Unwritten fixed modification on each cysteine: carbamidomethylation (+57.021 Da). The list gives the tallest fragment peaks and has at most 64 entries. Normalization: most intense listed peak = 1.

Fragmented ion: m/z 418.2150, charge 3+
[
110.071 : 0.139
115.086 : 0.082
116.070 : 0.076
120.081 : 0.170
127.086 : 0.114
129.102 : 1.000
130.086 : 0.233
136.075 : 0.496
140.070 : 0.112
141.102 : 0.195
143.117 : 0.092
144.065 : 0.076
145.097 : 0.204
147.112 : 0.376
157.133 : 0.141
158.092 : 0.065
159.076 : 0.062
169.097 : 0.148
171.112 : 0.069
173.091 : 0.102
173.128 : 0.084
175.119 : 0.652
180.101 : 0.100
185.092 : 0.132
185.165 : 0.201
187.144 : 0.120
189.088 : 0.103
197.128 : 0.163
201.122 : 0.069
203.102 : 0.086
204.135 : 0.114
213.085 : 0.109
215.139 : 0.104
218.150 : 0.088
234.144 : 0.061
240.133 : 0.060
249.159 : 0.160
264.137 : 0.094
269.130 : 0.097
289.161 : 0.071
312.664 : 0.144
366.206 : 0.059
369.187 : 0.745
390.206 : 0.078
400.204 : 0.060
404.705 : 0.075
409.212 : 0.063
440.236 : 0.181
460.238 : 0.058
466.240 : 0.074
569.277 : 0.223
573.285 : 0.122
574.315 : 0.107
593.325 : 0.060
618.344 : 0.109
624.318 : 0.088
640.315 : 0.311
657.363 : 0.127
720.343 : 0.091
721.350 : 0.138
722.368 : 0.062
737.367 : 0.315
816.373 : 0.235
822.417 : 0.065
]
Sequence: ETITAPAEGHAR [near certain]
Modifications: none
Elemental formula: C52H85N17O19
Theoretical neutral mass: 1251.6208 Da
Mass error: +1.9 ppm
Bond coverage: 6 of 11
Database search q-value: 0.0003
Observed mass: 1251.623 Da
Order taken from the database: E1-T4, G9-A11
Annotated peaks: y(7)^2+ = 369.19 | y(1) = 175.12 | y(7) = 737.37 | y(6) = 640.32 | y(5) = 569.28 | y(4) = 440.24 | imm. H = 110.07 | b(2)-H2O = 213.09 | y(7)-NH3 = 720.34 | a(2) = 203.10 | y(8)^2+ = 404.71 | y(1)-NH3 = 158.09 | internal APA = 240.13

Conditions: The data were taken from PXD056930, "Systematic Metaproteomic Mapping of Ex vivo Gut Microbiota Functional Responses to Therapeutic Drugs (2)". Experimental condition: organism: human gut metagenome; material: feces (ex vivo cultured gut microbiota). Proteins were proteolysed with trypsin. Instrument: Orbitrap Exploris 480, HCD.